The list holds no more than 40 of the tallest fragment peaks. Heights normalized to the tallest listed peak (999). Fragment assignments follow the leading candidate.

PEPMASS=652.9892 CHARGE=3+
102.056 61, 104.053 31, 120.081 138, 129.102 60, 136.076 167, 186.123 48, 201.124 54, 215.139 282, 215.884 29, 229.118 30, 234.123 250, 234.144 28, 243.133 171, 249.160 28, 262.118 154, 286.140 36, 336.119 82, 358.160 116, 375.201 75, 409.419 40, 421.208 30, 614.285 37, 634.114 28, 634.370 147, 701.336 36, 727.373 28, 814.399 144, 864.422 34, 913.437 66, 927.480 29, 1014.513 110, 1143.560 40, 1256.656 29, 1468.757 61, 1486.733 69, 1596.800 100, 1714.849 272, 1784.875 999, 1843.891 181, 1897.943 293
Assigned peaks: 102.056 Imm-E, 129.102 y1-H2O, 215.139 a2, 234.144 y2, 243.133 b2, 358.160 b3, 614.285 y5, 701.336 b6, 727.373 y6, 814.399 y7, 913.437 y16-H2O^2+, 927.480 y8, 1014.513 y9, 1143.560 b10, 1256.656 y11, 1486.733 y13, 1714.849 y15, 1843.891 y16
Suggested sequence: IEDIETLESLSLDQHSK
How sure: 90%
Alternative assignments: none
Elemental formula: C83H137N21O33 | Precursor mass error: -11.7 ppm | Bond coverage: 11 of 16 | Protein match: PDZ domain-containing protein 8 (PDZD8, Q8NEN9) | Location: 1098-1114 | Species: Homo sapiens | Precursor neutral mass: 1955.946 Da | Peptide ends: one end was not made by the enzyme | Order taken from the database: E5-T6, L7-E8, D13-H15, S16-K17

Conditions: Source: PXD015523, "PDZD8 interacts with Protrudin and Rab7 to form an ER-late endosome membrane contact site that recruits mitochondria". Species sampled: Homo sapiens. DSP-crosslinked HCT116 lysates; antibody pull-down on protein G magnetic beads, on-column trypsin digestion, C18 StageTips; 50 cm PepMap column, 140 min gradient, Q Exactive Plus, data-dependent top-10 HCD; MaxQuant/Andromeda peak lists. The sample: strain: HCT116; material: cells; treatment: DSP crosslinking; extract: immunoprecipitation, on-bead tryptic digest. The protease used was trypsin. Instrument | Q Exactive Plus. Charge deconvolution was applied to those fragments whose charge was readable.